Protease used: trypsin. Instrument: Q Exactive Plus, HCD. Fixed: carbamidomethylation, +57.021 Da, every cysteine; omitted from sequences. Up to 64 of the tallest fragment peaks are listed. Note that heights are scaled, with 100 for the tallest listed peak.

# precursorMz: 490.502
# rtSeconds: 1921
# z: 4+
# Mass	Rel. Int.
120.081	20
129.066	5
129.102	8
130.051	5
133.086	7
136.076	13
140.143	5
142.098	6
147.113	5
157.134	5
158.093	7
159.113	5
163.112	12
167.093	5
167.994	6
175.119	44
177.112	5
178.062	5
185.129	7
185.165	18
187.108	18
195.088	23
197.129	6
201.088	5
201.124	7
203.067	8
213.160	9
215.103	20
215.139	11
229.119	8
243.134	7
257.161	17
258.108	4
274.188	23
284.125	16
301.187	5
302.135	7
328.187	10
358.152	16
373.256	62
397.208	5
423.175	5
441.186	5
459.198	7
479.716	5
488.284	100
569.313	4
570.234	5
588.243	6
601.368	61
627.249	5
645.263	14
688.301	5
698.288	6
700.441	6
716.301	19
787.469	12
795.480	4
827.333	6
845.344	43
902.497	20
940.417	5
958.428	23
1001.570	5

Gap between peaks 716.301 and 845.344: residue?
Between the peaks lies a gap of 129.043, matching glutamate (E), for which the residue mass is 129.043.

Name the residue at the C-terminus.
Arginine (R)

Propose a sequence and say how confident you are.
{"GHYTEGAELVDSVLDVVR": 0.99}

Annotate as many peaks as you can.
488.28 = y4; 373.26 = y3; 601.37 = y5; 175.12 = y1; 845.34 = b8; 958.43 = b9; 195.09 = b2; 274.19 = y2; 215.10 = internal VD; 902.50 = y8; 716.30 = b7; 185.17 = internal LV-CO; 187.11 = internal SV; 257.16 = y2-NH3; 284.13 = internal VDS-H2O; 358.15 = b3; 645.26 = b6; 136.08 = Y immonium; 787.47 = y7; 215.14 = internal EL-CO; 328.19 = internal LVD; 213.16 = internal LV; 229.12 = internal LD; 203.07 = internal DS; 158.09 = y1-NH3; 302.14 = internal VDS; 201.12 = internal LD-CO; 459.20 = b4; 243.13 = internal EL; 827.33 = b8-H2O; 588.24 = b5; 698.29 = b7-H2O; 700.44 = y6; 1001.57 = y9; 129.07 = internal GA; 627.25 = b6-H2O; 423.18 = b8++; 159.11 = internal SV-CO; 441.19 = b4-H2O; 688.30 = a7; 167.09 = a2; 940.42 = b9-H2O; 570.23 = b5-H2O; 479.72 = b9++; 201.09 = internal AE; 301.19 = y5++; 258.11 = internal EGA